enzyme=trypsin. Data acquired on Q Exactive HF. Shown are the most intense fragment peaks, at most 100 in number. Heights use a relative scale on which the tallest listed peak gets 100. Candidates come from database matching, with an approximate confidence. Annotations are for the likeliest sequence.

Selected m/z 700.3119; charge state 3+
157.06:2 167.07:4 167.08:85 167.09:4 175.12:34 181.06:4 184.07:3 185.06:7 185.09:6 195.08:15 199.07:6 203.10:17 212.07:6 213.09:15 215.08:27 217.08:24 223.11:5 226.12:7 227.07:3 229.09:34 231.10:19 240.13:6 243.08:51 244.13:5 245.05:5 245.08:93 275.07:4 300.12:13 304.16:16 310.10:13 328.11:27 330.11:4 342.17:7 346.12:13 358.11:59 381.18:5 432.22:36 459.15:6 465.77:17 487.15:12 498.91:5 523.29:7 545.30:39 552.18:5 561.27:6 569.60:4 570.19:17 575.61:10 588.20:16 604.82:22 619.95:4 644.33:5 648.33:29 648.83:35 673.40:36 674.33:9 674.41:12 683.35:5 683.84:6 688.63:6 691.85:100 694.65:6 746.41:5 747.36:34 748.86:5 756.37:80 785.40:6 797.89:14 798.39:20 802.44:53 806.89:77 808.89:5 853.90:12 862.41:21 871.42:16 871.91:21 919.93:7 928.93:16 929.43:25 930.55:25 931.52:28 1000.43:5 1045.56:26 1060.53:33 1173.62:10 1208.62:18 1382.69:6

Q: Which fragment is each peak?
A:
y1	175.12
y2	304.16
y3	432.22
y4	545.30
y5	673.40
y6	802.44
y7^2+	465.77
y8	1045.56
y8^2+	523.29
y9	1208.62
y9^2+	604.82
y10^2+	648.33
y11	1382.69
y11^2+	691.85
y15^2+	928.93
b2	243.08
y15-H2O^2+	919.93
a2	215.08
internal-ETD-H2O	328.11
internal-ETD	346.12
y10^2+ iso1	648.83
y15^2+ iso1	929.43

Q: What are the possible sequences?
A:
- (-17.03)-QMEETDSSYDKEKLQER, 99%

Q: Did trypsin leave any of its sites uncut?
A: 2 in total, after K11 and K13.

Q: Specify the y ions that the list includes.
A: y1, y2, y3, y4, y5, y6, y7, y8, y9, y10, y11 and y15.